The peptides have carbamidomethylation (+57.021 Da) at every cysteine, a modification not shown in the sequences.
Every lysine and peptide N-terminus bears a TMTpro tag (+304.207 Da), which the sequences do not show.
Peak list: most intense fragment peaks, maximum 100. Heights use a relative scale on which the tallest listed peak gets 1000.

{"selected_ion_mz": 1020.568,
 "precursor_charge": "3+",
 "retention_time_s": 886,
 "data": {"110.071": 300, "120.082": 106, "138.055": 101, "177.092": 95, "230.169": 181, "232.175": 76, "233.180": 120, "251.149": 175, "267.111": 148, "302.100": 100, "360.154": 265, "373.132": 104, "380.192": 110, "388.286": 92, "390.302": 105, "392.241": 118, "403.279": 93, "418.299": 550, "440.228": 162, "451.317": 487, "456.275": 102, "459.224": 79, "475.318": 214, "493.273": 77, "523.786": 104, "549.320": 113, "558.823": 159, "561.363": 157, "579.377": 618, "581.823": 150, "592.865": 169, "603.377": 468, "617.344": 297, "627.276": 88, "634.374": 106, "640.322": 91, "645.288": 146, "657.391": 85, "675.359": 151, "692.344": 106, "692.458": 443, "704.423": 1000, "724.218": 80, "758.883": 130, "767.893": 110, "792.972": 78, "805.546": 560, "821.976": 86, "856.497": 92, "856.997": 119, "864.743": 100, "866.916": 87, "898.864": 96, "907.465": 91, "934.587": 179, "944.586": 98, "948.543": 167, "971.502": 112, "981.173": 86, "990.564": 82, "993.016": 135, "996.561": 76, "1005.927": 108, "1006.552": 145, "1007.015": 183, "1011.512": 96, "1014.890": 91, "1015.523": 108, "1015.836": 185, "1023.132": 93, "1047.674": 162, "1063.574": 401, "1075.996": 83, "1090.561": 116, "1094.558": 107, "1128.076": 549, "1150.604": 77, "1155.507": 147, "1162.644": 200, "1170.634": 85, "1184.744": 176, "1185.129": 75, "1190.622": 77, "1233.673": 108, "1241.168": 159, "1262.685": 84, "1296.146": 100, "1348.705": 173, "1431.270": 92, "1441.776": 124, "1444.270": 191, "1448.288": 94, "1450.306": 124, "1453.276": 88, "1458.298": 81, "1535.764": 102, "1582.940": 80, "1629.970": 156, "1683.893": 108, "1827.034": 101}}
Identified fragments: y1+ (451.317); y2+ (579.377); y3+ (692.458); y4+ (805.546); y4++ (403.279); y5+ (934.587); y6+ (1047.674); y7+ (1184.744); y7++ (592.865); y8++ (657.391); y11+ (1582.940); y12++ (856.497); y13+ (1827.034); b1+ (418.299); b2+ (475.318); b3+ (603.377); b4+ (704.423); b6+ (948.543); b7+ (1063.574); b8+ (1162.644); b9+ (1233.673); b10+ (1348.705); b16++ (1007.015); b18++ (1128.076); b20++ (1241.168); y2-H2O+ (561.363); y15-NH3++ (990.564); a1+ (390.302); precursor-NH3+++ (1014.890); int(HL) (251.149); int(EH) (267.111); int(DEG) (302.100); int(PFD) (360.154); int(ADEG) (373.132); int(EHL) (380.192); int(PFDV) (459.224); int(HLEL) (493.273); int(PFDVAD) (645.288); imm. H (110.071); imm. F (120.082); y12++ iso1 (856.997)
Possible peptides:
#1 LGQTPFDVADEGLVEHLELLQK (near certain, 99%)
PTMs: only the fixed ones
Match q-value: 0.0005
Taxon: Homo sapiens
Order not fixed by the main ion series: P5-F6, G12-V14

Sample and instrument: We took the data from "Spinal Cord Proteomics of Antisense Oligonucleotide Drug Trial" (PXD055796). Sample: Homo sapiens. Sample details: run type: fraction series; material: spinal cord tissue; extract: high-pH reversed-phase peptide fraction; fraction: 87. Protein digestion was performed with trypsin. Spectra were recorded on Orbitrap Astral using HCD fragmentation.